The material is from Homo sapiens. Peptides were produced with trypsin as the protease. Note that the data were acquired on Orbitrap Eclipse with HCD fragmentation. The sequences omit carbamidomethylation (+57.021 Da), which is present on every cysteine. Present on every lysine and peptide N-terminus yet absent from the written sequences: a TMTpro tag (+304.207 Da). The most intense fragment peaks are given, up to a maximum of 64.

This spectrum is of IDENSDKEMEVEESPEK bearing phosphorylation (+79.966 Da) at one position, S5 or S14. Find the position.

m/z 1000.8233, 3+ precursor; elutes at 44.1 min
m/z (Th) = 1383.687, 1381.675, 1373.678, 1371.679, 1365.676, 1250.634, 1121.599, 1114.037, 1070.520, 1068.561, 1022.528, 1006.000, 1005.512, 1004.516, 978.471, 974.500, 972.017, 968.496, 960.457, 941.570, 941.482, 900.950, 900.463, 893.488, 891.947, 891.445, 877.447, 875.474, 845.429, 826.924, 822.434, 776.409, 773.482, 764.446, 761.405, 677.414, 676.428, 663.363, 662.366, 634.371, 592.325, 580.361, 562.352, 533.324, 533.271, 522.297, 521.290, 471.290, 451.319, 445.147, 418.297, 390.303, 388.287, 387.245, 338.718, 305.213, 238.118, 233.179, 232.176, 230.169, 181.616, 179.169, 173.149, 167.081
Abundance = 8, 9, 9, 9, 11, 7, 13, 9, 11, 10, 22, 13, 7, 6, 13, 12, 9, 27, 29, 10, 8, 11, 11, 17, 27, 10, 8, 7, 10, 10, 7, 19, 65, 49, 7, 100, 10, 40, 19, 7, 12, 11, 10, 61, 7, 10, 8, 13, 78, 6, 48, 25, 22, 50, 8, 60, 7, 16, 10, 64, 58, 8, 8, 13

Assigned site S5: IDENS(ph)DKEMEVEESPEK. Agreement with y4 at 764.446, y5 at 893.488 and y6 at 1022.528 is found for S5 but not for S14.

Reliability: 99%
Fragment annotation: 451.319: y1 | 580.361: y2 | 677.414: y3 | 764.446: y4 | 893.488: y5 | 1022.528: y6 | 1121.599: y7 | 1250.634: y8 | 1381.675: y9 | 972.017: y11++ | 418.297: b1 | 533.324: b2 | 662.366: b3 | 776.409: b4 | 562.352: y2-H2O | 875.474: y5-H2O | 1004.516: y6-H2O | 1005.512: y6-NH3 | 845.429: b5-H3PO4 | 960.457: b6-H3PO4 | 761.405: b8-H3PO4++ | 826.924: b9-H3PO4++ | 891.445: b10-H3PO4++ | 390.303: a1 | 634.371: a3 | 822.434: internal-KEME | 305.213: intact tag